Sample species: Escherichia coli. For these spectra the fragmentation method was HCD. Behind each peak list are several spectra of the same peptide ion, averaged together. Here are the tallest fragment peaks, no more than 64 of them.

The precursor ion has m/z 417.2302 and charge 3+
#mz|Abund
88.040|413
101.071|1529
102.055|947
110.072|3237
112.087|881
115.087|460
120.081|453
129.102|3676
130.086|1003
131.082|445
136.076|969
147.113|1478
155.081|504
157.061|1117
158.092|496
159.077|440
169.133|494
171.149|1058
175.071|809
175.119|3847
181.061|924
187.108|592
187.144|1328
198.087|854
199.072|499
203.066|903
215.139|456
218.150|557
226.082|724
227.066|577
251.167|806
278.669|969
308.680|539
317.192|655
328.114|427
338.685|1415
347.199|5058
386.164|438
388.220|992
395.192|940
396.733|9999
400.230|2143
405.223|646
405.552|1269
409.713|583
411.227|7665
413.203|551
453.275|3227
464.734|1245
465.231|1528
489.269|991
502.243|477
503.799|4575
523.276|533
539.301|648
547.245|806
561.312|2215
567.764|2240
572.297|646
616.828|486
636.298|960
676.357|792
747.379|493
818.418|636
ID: QDTIVHRPQR
Est. probability: 99%
Close rivals: none
Monoisotopic mass: 1248.6687 Da | Bonds covered: 8 of 9 | Protein: Ribosome rescue factor SmrB (smrB, P0A8B2) | Position in protein: 27-36 | Organism: Escherichia coli | Order not fixed by the main ion series: P8-Q9
Peak assignments:
| m/z | ion |
|---|---|
| 88.040 | imm D |
| 101.071 | a1 |
| 110.072 | imm H |
| 112.087 | imm R-NH3 |
| 158.092 | y1-NH3 |
| 175.119 | y1 |
| 187.144 | internal TI-CO |
| 215.139 | internal TI |
| 226.082 | b2-H2O |
| 227.066 | b2-NH3 |
| 278.669 | y4 2+ |
| 328.114 | b3-NH3 |
| 347.199 | y5 2+ |
| 388.220 | y6-NH3 2+ |
| 396.733 | y6 2+ |
| 400.230 | y3 |
| 411.227 | p-H2O 3+ |
| 453.275 | y7 2+ |
| 503.799 | y8 2+ |
| 561.312 | y9 2+ |